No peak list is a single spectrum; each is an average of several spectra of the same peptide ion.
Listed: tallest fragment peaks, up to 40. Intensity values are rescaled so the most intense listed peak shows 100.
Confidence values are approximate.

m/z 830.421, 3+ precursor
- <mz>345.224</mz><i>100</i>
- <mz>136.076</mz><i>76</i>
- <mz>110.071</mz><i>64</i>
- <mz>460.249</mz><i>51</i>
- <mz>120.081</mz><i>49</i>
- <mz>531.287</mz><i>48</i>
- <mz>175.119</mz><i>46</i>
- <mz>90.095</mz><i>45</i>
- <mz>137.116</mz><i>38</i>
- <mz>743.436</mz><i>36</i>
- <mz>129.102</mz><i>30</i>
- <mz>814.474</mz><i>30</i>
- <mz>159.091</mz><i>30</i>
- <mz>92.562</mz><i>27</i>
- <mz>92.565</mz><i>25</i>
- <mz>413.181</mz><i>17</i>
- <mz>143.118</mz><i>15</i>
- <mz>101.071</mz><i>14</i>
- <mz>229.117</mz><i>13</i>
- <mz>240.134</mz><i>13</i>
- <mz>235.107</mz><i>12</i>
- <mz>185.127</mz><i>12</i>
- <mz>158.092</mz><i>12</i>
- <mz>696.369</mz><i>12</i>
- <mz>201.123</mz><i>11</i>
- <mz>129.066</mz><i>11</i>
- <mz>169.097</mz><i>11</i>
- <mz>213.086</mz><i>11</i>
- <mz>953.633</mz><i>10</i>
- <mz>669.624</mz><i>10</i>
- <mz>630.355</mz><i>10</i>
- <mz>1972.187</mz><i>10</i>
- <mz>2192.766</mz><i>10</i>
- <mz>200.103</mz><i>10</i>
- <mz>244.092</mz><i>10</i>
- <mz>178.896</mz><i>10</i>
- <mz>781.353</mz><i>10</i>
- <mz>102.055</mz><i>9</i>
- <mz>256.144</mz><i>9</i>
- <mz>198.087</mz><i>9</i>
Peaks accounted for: y1+ (175.119), y3+ (345.224), y4+ (460.249), y5+ (531.287), y6+ (630.355), y7+ (743.436), y8+ (814.474), b2+ (235.107), y1-NH3+ (158.092), int AG (129.066), int AL (185.127), int QA (200.103), int VE-CO (201.123), int VE (229.117), int AN[Deamidated]G (244.092), int PWE (413.181), int PWELGL (696.369), imm Q (101.071), imm E (102.055), imm Y (136.076), imm W (159.091)
Peptide: YAGCPWELGLVETQQALVAN[Deamidated]GLR (good, 90%)
Share of listed intensity explained: 59%
Order not fixed by the main ion series: Y1-A2, G3-Q15, G21-L22

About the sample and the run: The specimen is from Escherichia coli. Fragmentation mode: HCD.